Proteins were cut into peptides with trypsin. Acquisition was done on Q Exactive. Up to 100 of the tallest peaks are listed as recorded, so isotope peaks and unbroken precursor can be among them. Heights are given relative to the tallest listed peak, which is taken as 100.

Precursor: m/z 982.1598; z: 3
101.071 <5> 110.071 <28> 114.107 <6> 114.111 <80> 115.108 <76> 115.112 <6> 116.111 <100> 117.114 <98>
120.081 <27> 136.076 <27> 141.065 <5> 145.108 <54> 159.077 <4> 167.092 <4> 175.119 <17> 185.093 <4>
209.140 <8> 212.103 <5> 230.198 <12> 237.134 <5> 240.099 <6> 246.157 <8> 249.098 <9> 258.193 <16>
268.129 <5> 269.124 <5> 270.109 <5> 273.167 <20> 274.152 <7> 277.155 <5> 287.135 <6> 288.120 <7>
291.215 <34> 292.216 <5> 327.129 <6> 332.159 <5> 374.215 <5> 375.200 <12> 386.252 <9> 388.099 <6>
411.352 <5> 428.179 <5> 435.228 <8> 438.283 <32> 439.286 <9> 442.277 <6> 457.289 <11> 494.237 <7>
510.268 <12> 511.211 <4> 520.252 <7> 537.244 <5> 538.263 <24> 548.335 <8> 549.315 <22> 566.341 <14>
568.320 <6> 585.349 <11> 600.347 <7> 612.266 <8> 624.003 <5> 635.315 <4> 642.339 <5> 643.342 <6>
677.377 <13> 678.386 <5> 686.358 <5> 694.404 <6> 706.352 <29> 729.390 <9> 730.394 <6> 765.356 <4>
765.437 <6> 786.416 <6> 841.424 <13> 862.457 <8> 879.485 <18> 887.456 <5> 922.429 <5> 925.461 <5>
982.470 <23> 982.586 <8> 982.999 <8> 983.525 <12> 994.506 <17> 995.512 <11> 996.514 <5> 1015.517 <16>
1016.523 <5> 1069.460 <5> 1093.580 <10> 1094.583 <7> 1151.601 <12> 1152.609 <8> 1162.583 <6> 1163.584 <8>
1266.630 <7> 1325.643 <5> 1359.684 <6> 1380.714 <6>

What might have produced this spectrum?
[iTRAQ4plex]-LPSTGEGTQFYLFEHVDNAQQFK[iTRAQ4plex] (prob. 0.99)

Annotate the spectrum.
101.071 Q immonium; 110.071 H immonium; 114.107 reporter; 114.111 reporter; 115.108 reporter; 115.112 reporter; 116.111 reporter; 117.114 reporter; 120.081 F immonium; 136.076 Y immonium; 141.065 int(TG-H2O); 145.108 intact tag; 159.077 int(TG); 185.093 int(PS); 209.140 int(HV-CO); 230.198 a1; 237.134 int(HV); 258.193 b1; 269.124 int(GTQ-H2O); 270.109 int(TGE-H2O); 277.155 int(YL); 287.135 int(GTQ); 288.120 int(TGE); 291.215 y1; 292.216 y1 isotope; 438.283 y2; 439.286 y2 isotope; 442.277 b3; 548.335 y3-H2O; 549.315 y3-NH3; 566.341 y3; 600.347 b5; 677.377 y4-NH3; 678.386 y4-NH3 isotope; 694.404 y4; 729.390 b6; 730.394 b6 isotope; 765.437 y5; 786.416 b7; 862.457 y6-NH3; 879.485 y6; 887.456 b8; 994.506 y7; 995.512 y7 isotope; 996.514 y7 2nd isotope; 1015.517 b9; 1016.523 b9 isotope; 1093.580 y8; 1094.583 y8 isotope; 1162.583 b10; 1163.584 b10 isotope; 1325.643 b11; 1359.684 y10